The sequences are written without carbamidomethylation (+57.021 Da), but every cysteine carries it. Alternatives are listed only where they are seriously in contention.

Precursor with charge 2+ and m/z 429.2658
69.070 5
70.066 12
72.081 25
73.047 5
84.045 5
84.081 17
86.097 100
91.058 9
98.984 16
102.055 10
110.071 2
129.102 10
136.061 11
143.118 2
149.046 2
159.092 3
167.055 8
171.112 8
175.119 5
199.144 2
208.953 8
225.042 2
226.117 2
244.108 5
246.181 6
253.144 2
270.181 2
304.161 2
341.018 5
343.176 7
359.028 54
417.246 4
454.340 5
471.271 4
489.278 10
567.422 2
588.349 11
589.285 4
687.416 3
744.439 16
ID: IGVVGWVK
Certainty: 99%
Competing matches: none in contention
Molecular formula: C42H68N10O9
Share of listed intensity explained: 56%
Cleavages seen: 5 of 7
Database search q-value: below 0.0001
From protein: Acylphosphatase (ACYP2, A0A1D5RJS7)
Position in protein: 62-69
Organism: Macaca mulatta
Precursor neutral mass: 856.517 Da
Peak annotations:
72.081  imm. V
84.081  imm. K-NH3
86.097  imm. L/I
129.102  y1-H2O
143.118  a2
159.092  imm. W
171.112  b2
199.144  int. VV
244.108  int. GW
246.181  y2
270.181  b3
343.176  int. VGW
471.271  y4-H2O
489.278  y4
588.349  y5
687.416  y6
744.439  y7

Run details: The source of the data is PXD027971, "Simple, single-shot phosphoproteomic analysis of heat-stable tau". The study's record names Macaca mulatta and Rattus norvegicus. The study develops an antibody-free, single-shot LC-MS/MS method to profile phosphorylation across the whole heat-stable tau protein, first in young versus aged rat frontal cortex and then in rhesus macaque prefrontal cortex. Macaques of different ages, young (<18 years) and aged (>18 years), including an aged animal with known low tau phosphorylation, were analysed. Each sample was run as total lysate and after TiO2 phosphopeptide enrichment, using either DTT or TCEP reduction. The sample: material: dorsolateral prefrontal cortex; time: 28.6 years of age; age group: aged; extract: heat-stable fraction, TiO2 phosphopeptide enrichment. Protease: trypsin. The peptides were measured on Q Exactive.